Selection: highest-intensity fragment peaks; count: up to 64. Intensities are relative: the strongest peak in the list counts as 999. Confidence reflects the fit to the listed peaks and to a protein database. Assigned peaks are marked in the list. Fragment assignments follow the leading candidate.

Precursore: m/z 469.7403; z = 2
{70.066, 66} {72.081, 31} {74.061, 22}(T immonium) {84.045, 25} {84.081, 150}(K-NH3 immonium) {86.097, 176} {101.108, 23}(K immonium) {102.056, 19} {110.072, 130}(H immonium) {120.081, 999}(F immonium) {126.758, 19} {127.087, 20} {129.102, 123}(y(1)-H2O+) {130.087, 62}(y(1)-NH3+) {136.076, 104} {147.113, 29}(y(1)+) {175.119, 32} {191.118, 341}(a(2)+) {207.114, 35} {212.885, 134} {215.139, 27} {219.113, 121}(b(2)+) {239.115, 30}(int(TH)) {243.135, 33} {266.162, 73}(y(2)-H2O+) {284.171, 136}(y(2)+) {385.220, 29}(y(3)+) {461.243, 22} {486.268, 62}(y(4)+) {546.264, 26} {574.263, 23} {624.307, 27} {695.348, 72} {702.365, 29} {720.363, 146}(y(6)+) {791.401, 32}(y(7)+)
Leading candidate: FASFTTHK (99%)
Chemical formula: C44H63N11O12
Monoisotopic mass: 937.4658 Da
Precursor mass error: +0.3 ppm
Explained intensity: 73%
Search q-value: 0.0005
From protein: C-type lectin domain-containing protein (DPMN_100949, A0A9D4LK64)
Species: Dreissena polymorpha
Order not fixed by the main ion series: S3-F4

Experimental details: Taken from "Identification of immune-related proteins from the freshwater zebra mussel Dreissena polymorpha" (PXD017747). Organism(s): Dreissena polymorpha. The proteins were cleaved with trypsin. Measurements were performed with Q Exactive HF as the instrument.